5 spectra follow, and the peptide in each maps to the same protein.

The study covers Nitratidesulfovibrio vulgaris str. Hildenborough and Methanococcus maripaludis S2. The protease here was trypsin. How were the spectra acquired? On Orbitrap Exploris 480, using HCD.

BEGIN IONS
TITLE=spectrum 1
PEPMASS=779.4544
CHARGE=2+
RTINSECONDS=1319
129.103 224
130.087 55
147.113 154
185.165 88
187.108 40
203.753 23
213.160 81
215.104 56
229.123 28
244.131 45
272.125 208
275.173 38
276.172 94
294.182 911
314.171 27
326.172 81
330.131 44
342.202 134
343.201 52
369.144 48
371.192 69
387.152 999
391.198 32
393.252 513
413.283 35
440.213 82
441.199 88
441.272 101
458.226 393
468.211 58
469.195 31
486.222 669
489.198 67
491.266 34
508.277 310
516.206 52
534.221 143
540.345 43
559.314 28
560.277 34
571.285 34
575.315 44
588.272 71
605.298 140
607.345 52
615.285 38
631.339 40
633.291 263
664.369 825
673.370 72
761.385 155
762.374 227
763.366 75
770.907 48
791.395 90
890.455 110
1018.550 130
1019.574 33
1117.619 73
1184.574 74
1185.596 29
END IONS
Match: LVEVVKVTDLNSNK
Probability correct: 99%
Close rivals: none close
Ions assigned: 129.103 is y1-18; 130.087 is y1-17; 147.113 is y1; 185.165 is a2; 213.160 is b2; 244.131 is y2-17; 342.202 is b3; 441.272 is b4; 540.345 is b5; 559.314 is y10^2+; 575.315 is y5; 664.369 is y12-18^2+; 673.370 is y12^2+; 791.395 is y7; 890.455 is y8; 1018.550 is y9; 1117.619 is y10

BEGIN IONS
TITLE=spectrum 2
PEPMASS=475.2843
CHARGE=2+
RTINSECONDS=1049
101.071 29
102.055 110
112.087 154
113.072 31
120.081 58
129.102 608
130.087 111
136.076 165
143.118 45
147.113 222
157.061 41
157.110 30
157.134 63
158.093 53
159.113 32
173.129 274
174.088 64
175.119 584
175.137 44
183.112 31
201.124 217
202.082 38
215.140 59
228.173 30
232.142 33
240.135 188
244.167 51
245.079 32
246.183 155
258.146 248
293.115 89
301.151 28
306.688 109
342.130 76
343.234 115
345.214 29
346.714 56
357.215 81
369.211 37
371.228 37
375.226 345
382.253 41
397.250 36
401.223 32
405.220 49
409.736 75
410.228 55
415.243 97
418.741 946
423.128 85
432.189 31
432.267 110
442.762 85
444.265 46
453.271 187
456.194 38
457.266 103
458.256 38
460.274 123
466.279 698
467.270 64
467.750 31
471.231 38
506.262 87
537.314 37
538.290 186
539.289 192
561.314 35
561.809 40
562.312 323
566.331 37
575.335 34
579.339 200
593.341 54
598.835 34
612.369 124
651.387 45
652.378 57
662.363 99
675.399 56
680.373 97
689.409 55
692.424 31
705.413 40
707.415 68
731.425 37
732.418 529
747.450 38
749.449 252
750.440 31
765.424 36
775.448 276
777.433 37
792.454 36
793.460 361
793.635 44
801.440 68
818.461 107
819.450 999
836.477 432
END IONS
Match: ISGLFTRR
Probability correct: 99%
Close rivals: none close
Ions assigned: 112.087 is imm. R-17; 120.081 is imm. F; 157.110 is y1-18; 158.093 is y1-17; 173.129 is a2; 175.119 is y1; 183.112 is b2-18; 201.124 is b2; 240.135 is b3-18; 258.146 is b3; 343.234 is a4; 346.714 is y5^2+; 371.228 is b4; 375.226 is y6^2+; 409.736 is y7-18^2+; 410.228 is y7-17^2+; 415.243 is y3-17; 418.741 is y7^2+; 432.267 is y3; 466.279 is prec-18^2+; 562.312 is y4-17; 579.339 is y4; 675.399 is y5-17; 692.424 is y5; 731.425 is y6-18; 732.418 is y6-17; 747.450 is a7; 749.449 is y6; 775.448 is b7; 818.461 is y7-18; 819.450 is y7-17; 836.477 is y7

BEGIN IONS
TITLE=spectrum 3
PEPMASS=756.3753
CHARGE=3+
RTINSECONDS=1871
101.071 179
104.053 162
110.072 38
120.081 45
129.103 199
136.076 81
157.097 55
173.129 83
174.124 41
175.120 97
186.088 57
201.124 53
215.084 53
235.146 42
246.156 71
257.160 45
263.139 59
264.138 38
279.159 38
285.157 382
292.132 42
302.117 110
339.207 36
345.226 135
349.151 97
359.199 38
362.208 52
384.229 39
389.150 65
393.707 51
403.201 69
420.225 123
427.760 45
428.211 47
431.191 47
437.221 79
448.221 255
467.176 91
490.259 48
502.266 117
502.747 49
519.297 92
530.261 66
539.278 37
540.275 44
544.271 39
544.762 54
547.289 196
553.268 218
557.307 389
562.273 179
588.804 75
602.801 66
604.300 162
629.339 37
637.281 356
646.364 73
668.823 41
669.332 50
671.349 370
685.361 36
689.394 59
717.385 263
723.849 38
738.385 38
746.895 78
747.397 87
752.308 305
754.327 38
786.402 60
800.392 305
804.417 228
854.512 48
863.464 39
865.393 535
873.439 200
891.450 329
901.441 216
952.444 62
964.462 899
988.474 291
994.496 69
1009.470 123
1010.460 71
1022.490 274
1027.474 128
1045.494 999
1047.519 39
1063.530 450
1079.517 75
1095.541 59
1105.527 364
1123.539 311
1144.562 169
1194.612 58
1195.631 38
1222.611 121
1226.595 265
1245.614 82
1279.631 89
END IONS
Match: RWFNISSMTVGSTENPDVAR
Probability correct: 90%
Close rivals: none close
Ions assigned: 104.053 is imm. M; 120.081 is imm. F; 129.103 is internal VG-28; 157.097 is internal VG; 173.129 is internal IS-28; 175.120 is y1; 201.124 is internal IS; 246.156 is y2; 279.159 is y5^2+; 345.226 is y3; 359.199 is b5^2+; 393.707 is b6-18^2+; 437.221 is b7-18^2+; 490.259 is b3; 502.747 is b8-18^2+; 540.275 is y5-17; 553.268 is b9-18^2+; 557.307 is y5; 562.273 is b9^2+; 602.801 is b10-18^2+; 604.300 is b4; 671.349 is y6; 689.394 is a5; 717.385 is b5; 786.402 is b6-18; 800.392 is y7; 804.417 is b6; 873.439 is b7-18; 891.450 is b7; 901.441 is y8; 988.474 is y9; 994.496 is a8; 1022.490 is b8; 1027.474 is y10-18; 1045.494 is y10; 1095.541 is a9; 1105.527 is b9-18; 1123.539 is b9; 1144.562 is y11; 1194.612 is a10; 1222.611 is b10; 1245.614 is y12; 1279.631 is b11

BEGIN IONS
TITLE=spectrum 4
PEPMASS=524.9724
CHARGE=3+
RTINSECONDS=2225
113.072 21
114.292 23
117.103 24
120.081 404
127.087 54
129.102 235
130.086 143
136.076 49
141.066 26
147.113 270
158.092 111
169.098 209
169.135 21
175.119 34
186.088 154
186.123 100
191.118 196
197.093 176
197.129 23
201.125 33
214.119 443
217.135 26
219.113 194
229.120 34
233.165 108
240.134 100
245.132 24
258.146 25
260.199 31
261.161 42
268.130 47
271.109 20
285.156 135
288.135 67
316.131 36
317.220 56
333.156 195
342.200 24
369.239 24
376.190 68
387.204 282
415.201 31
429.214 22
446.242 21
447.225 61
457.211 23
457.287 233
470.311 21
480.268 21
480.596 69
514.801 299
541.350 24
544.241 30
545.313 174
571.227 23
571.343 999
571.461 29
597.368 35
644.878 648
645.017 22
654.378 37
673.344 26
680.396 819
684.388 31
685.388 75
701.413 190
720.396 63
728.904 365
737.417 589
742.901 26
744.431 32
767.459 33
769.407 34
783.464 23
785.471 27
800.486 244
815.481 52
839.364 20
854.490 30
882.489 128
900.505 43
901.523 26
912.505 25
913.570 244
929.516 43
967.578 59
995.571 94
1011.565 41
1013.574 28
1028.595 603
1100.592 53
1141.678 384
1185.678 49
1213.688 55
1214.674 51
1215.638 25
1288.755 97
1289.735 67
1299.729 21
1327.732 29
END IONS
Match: VNAFLDLVRPMGIK
Probability correct: 99%
Close rivals: none close
Ions assigned: 120.081 is imm. F; 129.102 is y1-18; 130.086 is y1-17; 147.113 is y1; 158.092 is internal NA-28; 186.088 is internal NA; 186.123 is a2; 191.118 is internal AF-28; 197.093 is b2-17; 201.125 is internal LD-28; 214.119 is b2; 219.113 is internal AF; 229.120 is internal LD; 233.165 is internal FL-28; 260.199 is y2; 261.161 is internal FL; 268.130 is b3-17; 285.156 is b3; 317.220 is y3; 333.156 is internal NAF; 376.190 is internal FLD; 415.201 is b4-17; 446.242 is internal NAFL; 447.225 is internal AFLD; 457.287 is y8^2+; 514.801 is b9^2+; 545.313 is b5; 571.343 is y10^2+; 644.878 is y11^2+; 680.396 is y12^2+; 684.388 is y6-17; 701.413 is y6; 728.904 is y13-17^2+; 737.417 is y13^2+; 783.464 is y7-17; 800.486 is y7; 854.490 is b8-18; 913.570 is y8; 1011.565 is b9-17; 1028.595 is b9; 1141.678 is y10; 1288.755 is y11

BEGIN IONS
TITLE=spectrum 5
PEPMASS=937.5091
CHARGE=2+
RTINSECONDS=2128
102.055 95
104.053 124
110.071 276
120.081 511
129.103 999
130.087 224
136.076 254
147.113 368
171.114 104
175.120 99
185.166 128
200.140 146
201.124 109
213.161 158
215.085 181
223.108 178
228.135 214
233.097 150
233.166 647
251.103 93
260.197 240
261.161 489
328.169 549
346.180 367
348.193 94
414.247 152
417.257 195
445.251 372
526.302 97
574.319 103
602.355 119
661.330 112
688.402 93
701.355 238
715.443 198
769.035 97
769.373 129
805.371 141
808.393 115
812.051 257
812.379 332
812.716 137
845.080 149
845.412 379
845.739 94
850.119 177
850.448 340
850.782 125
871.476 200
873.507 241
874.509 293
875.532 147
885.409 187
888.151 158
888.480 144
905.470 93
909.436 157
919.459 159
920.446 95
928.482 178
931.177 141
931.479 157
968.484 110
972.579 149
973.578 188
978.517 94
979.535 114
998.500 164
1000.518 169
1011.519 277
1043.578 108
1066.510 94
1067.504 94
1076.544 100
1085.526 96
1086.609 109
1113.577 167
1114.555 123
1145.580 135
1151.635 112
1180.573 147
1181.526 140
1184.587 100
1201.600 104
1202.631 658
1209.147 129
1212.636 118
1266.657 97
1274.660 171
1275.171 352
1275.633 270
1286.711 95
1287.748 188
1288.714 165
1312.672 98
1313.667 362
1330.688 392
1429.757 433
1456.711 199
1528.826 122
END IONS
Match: MTIVVQGDDTVLEQVVK
Probability correct: 99%
Close rivals: none close
Ions assigned: 102.055 is imm. E; 104.053 is imm. M; 129.103 is y1-18; 130.087 is y1-17; 147.113 is y1; 215.085 is b2-18; 233.097 is b2; 328.169 is b3-18; 346.180 is b3; 417.257 is a4; 445.251 is b4; 526.302 is b5-18; 602.355 is y5; 715.443 is y6; 1202.631 is y11; 1312.672 is y12-18; 1313.667 is y12-17; 1330.688 is y12; 1429.757 is y13; 1528.826 is y14

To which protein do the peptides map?
Acetolactate synthase small subunit (ilvN, Q6LZH7, Methanococcus maripaludis).

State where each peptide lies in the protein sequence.
ISGLFTRR (21-28), RWFNISSMTVGSTENPDVAR (28-47), MTIVVQGDDTVLEQVVK (48-64), LVEVVKVTDLNSNK (69-82), VNAFLDLVRPMGIK (134-147).

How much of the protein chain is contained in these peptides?
43% of the protein: 72 of 169 residues.